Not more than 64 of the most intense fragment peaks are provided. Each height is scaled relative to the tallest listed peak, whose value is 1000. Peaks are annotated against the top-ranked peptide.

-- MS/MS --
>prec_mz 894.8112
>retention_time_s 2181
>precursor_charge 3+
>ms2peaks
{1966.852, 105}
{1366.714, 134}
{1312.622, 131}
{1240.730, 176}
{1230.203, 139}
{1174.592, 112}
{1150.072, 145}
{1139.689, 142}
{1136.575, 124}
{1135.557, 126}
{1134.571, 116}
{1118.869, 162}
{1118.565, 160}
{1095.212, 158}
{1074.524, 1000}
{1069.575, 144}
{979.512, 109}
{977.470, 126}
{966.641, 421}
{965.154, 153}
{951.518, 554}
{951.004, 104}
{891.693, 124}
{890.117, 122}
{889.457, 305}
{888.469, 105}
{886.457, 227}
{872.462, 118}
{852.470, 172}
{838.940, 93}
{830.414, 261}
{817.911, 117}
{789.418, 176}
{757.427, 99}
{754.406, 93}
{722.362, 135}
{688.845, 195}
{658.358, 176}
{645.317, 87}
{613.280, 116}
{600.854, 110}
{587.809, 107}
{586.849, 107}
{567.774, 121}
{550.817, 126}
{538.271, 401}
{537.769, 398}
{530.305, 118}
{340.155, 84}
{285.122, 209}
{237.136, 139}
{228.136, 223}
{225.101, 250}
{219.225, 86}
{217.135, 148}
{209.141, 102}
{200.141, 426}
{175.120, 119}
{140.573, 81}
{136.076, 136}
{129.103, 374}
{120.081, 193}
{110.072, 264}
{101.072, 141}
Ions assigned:
- y6, 645.32
- y8 +GQ, 830.41
- y9 +F, 977.47
- y10 +P, 1074.52
- y10²⁺, 537.77
- y19²⁺, 1069.58
- b2 +NI, 228.14
- b6, 658.36
- b7 +V, 757.43
- b10²⁺ +TKN, 550.82
- y1-H2O, 129.10
- a2, 200.14
- immonium Q, 101.07
- immonium F, 120.08
- immonium Y, 136.08
- y10²⁺ M+1, 538.27
Candidate peptides:
  NIGM[Oxidation]LLVTKNVYFVPFGQDNPTAK (prob. 90%)
Modifications: oxidation on M4
Chemical formula: C123H192N30O35S
Calculated mass: 2681.3887 Da
Bond coverage: 9 of 23
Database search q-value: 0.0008
Protein: Dipicolinic acid synthetase, subunit B (DEACI_0974, A0A8S0VY25)
Organism: Acididesulfobacillus acetoxydans
Order not shown by the fragments: N1-I2, G3-L5, T8-N10, V11-V14, G17-Q18, D19-K24

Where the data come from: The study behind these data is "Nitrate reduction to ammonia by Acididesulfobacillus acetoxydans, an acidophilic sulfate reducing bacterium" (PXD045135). The sample comes from Acididesulfobacillus acetoxydans. Sample details: strain: DSM 29876; material: cells; medium: anoxic basal medium with glycerol and yeast extract; time: mid-exponential phase; treatment: sulfate as electron acceptor (20 mM sulfate). The protease here was trypsin. The measurements used Orbitrap Exploris 480 as the mass spectrometer and HCD for fragmentation.